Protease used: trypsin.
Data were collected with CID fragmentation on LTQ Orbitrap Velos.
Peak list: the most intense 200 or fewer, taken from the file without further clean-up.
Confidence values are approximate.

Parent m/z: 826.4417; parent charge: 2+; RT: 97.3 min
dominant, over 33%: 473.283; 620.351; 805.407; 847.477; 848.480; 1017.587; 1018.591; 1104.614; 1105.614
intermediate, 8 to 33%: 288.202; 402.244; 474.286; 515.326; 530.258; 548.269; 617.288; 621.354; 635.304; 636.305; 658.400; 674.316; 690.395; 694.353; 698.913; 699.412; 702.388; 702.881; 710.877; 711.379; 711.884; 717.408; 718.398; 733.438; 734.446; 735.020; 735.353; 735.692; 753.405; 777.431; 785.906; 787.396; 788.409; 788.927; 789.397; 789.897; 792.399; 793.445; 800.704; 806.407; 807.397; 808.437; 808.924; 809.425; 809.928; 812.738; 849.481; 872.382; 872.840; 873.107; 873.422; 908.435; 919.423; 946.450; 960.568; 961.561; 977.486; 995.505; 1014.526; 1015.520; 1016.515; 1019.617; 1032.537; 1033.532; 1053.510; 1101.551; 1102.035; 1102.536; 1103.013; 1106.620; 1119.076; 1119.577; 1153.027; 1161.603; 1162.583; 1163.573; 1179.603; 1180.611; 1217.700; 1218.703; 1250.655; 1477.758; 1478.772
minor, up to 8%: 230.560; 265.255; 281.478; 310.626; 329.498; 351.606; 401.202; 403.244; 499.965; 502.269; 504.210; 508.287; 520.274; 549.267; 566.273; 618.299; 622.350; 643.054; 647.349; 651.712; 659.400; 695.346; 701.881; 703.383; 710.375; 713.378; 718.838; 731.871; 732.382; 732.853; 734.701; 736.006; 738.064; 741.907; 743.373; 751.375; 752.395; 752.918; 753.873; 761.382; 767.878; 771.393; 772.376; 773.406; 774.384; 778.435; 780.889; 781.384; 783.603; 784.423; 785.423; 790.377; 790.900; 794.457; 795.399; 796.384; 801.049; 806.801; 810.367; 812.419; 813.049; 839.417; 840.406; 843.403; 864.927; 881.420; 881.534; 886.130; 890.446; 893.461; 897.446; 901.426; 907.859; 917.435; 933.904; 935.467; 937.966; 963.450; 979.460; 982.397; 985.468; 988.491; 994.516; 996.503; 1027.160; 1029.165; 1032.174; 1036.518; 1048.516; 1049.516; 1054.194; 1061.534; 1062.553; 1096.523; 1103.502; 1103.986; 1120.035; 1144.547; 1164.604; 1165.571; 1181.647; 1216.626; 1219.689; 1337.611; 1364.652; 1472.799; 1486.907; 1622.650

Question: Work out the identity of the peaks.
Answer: y2 = 288.202; y3 = 402.244; y4 = 473.283; y5 = 620.351; y6 = 733.438; y7 = 847.477; y8 = 960.568; y9 = 1017.587; y10 = 1104.614; y11 = 1217.700; y13²⁺ = 702.388; y14²⁺ = 752.918; b5 = 548.269; b6 = 635.304; b8 = 805.407; b10 = 1032.537; b11 = 1179.603; b12 = 1250.655; b14 = 1477.758; b5-H2O = 530.258; b6-H2O = 617.288; b7-H2O = 674.316; b8-H2O = 787.396; b10-H2O = 1014.526; b11-H2O = 1161.603; b11-NH3 = 1162.583; a5 = 520.274; internal-TDAL = 401.202; y3 iso1 = 403.244; y4 iso1 = 474.286; b5 iso1 = 549.267; y5 iso1 = 621.354; y6 iso1 = 734.446; b8 iso1 = 806.407; y7 iso1 = 848.480; y7 iso2 = 849.481; y9 iso1 = 1018.591; b10 iso1 = 1033.532; y10 iso1 = 1105.614; y10 iso2 = 1106.620; b11 iso1 = 1180.611; y11 iso1 = 1218.703; b14 iso1 = 1478.772

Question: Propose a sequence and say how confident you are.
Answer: FTDALSGINLFANIR, probability 99%

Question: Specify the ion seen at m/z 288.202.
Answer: The peak at m/z 288.202 is y2: the last 2 residues (IR), charge 1+.

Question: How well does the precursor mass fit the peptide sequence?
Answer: The calculated m/z comes out at 826.4438, for an error of -2.5 ppm.